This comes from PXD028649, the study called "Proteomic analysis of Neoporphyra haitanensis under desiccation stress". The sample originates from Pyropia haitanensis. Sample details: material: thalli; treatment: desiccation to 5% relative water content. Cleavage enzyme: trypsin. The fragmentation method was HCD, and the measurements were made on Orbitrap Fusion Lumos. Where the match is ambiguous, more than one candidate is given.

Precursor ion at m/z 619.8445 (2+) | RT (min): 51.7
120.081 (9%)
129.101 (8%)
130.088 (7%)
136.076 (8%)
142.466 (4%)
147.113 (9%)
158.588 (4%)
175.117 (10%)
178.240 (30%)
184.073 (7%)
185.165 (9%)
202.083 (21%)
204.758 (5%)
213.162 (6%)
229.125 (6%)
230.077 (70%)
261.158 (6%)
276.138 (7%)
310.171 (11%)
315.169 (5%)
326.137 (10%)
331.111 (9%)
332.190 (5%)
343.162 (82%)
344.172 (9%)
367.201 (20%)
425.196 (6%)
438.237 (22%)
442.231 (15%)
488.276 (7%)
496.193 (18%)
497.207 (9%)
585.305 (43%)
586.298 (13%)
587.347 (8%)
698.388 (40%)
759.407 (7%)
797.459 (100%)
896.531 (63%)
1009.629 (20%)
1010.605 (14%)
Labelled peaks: 147.11 = y1, 367.20 = y3, 438.24 = y4, 585.31 = y5, 698.39 = y6, 797.46 = y7, 896.53 = y8, 230.08 = b2, 343.16 = b3, 442.23 = b4, 129.10 = y1-18, 130.09 = y1-17, 326.14 = b3-17, 202.08 = a2, 315.17 = a3, 185.17 = internal LV-28, 213.16 = internal LV, 261.16 = internal IF, 276.14 = internal FAG, 120.08 = imm(F), 136.08 = imm(Y)
Top candidate: NDLVVIFAGYK (confidence 99%)
Explained intensity: 73%
Bond coverage: 8 of 10
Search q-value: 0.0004
Observed mass: 1237.674 Da